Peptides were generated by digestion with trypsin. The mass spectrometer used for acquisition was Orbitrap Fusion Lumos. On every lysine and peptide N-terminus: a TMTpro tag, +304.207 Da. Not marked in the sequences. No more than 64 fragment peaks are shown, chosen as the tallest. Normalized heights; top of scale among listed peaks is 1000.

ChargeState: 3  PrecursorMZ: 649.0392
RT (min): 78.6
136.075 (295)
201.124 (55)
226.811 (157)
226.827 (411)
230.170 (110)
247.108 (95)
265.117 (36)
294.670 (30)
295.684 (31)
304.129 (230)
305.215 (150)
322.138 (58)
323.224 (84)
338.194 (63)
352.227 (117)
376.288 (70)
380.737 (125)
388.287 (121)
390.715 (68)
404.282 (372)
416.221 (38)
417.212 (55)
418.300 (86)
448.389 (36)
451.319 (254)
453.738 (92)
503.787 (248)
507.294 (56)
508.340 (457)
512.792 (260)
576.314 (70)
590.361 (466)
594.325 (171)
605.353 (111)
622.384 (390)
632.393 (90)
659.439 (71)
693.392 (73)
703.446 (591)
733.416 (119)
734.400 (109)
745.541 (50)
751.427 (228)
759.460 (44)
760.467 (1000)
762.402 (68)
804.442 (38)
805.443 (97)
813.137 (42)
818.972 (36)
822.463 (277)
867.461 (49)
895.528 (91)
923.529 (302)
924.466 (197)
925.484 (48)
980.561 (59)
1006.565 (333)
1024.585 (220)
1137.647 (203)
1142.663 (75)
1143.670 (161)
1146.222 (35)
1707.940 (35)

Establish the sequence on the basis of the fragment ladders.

Precursor at m/z 649.0392 and 3+, hence neutral mass 1944.096 Da.

y-ion ladder, read starting at the C-terminus, from H2O plus a proton (19.018):
y1 451.319: +432.301 = K(+304.21)
y2 508.340: +57.021 = G
y3 622.384: +114.044 = N
y4 751.427: +129.043 = E
y5 822.463: +71.036 = A
Last y -> MH+ (whole peptide): 1122.64 = a gap, not read here

Reading the b ions from the N-terminus, with a proton (1.007) as the start:
b1 404.282: +403.275 = V with the terminal +304.21
b2 590.361: +186.079 = W
b3 703.446: +113.085 = L/I
b4 760.467: +57.021 = G
b5 923.529: +163.062 = Y
b6 1024.585: +101.056 = T

Joining the ladders at b 1024.585 and y 822.463: 99.06 = V

The matching peptide is VWLGYTVAENGK; 1944.097 Da is its calculated mass. These steps cannot tell L from I.

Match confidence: 0.99
Marked peaks: 451.319 -> y1, 508.340 -> y2, 622.384 -> y3, 751.427 -> y4, 822.463 -> y5, 404.282 -> b1, 590.361 -> b2, 703.446 -> b3, 760.467 -> b4, 923.529 -> b5, 1024.585 -> b6, 605.353 -> y3-NH3, 733.416 -> y4-H2O, 734.400 -> y4-NH3, 805.443 -> y5-NH3, 1006.565 -> b6-H2O, 376.288 -> a1, 201.124 -> internal TV, 247.108 -> internal YT-H2O, 265.117 -> internal YT, 304.129 -> internal GYT-H2O, 322.138 -> internal GYT, 136.075 -> Imm-Y, 305.215 -> intact tag